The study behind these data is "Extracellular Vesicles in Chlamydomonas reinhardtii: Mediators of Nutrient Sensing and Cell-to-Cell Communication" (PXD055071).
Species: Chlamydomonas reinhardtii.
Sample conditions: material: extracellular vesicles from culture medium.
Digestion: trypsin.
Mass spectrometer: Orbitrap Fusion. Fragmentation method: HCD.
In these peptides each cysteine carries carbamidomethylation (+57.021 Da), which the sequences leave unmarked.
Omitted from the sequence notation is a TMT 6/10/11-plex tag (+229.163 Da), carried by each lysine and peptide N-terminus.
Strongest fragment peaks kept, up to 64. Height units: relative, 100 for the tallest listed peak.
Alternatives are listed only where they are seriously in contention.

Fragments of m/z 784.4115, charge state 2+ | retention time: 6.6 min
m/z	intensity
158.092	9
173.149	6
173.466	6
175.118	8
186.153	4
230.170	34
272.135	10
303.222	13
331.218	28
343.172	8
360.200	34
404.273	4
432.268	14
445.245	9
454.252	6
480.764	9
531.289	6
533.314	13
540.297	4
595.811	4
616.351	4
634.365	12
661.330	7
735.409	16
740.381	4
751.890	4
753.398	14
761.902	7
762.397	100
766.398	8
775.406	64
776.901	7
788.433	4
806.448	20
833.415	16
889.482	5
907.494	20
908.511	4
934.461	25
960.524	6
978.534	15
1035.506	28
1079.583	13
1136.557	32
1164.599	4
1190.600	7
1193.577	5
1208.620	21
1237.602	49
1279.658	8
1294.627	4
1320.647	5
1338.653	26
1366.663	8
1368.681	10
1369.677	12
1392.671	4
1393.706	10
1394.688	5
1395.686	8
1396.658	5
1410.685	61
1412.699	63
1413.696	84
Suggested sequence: TTTTTATATEAGGR [near certain]
PTMs: only the fixed ones
Molecular formula: C60[13C]4H111N18[15N]O26
Monoisotopic mass: 1566.8052 Da
Share of listed intensity explained: 52%
Cleavages seen: 12 of 13
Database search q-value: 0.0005
Protein: Uncharacterized protein (CHLRE_02g087150v5, A0A2K3E125)
Protein's organism: Chlamydomonas reinhardtii
Marked peaks:
158.092	9	y1-NH3
173.149	6	?
173.466	6	?
175.118	8	y1
186.153	4	?
230.170	34	whole tag
272.135	10	y3-NH3
303.222	13	a1
331.218	28	b1
343.172	8	y4-NH3
360.200	34	y4
404.273	4	a2
432.268	14	b2
445.245	9	?
454.252	6	?
480.764	9	?
531.289	6	?
533.314	13	b3
540.297	4	?
595.811	4	?
616.351	4	b4-H2O
634.365	12	b4
661.330	7	y7
735.409	16	b5
740.381	4	?
751.890	4	?
753.398	14	?
761.902	7	?
762.397	100	?
766.398	8	?
775.406	64	precursor-H2O(2+)
776.901	7	?
788.433	4	b6-H2O
806.448	20	b6
833.415	16	y9
889.482	5	b7-H2O
907.494	20	b7
908.511	4	?
934.461	25	y10
960.524	6	b8-H2O
978.534	15	b8
1035.506	28	y11
1079.583	13	b9
1136.557	32	y12
1164.599	4	?
1190.600	7	b10-H2O
1193.577	5	?
1208.620	21	b10
1237.602	49	y13
1279.658	8	b11
1294.627	4	?
1320.647	5	?
1338.653	26	?
1366.663	8	?
1368.681	10	?
1369.677	12	?
1392.671	4	?
1393.706	10	b13
1394.688	5	?
1395.686	8	?
1396.658	5	?
1410.685	61	?
1412.699	63	?
1413.696	84	?